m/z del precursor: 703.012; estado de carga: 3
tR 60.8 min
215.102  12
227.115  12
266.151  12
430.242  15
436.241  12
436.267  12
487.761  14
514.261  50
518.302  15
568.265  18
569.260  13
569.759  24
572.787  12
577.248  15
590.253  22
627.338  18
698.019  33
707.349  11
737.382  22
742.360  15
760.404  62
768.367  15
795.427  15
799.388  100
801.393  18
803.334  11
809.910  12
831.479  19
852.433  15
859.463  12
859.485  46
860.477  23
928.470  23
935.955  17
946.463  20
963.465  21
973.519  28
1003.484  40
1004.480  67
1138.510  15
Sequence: VHPLAGQGVNMGFGDISSLAH, almost certain
Modifications: none | Formula: C92H143N27O28S | Calculated mass: 2106.0317 Da | Bonds covered: 13 of 20 | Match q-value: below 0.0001 | From protein: Ubiquinone biosynthesis monooxygenase COQ6, mitochondrial (COQ6, Q9Y2Z9) | Location: 371-391 | Specificity: one end was not made by the enzyme | Order taken from the database: P3-A5, G6-G8, S17-L19, A20-H21
Assignments:
- 227.115: y2+
- 514.261: y5+
- 627.338: y6+
- 742.360: y7+
- 799.388: y8+
- 946.463: y9+
- 1003.484: y10+
- 935.955: y19++
- 1004.480: y20++
- 518.302: b5+
- 760.404: b8+
- 859.485: b9+
- 430.242: b9++
- 973.519: b10+
- 928.470: y9-H2O+
- 572.787: b12-NH3++
- 831.479: a9+

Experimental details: Species of origin: Homo sapiens. Conditions of this sample: material: esophagogastric junction tissue. The peptides come from proteins digested with trypsin. Note that the instrument was autoflex.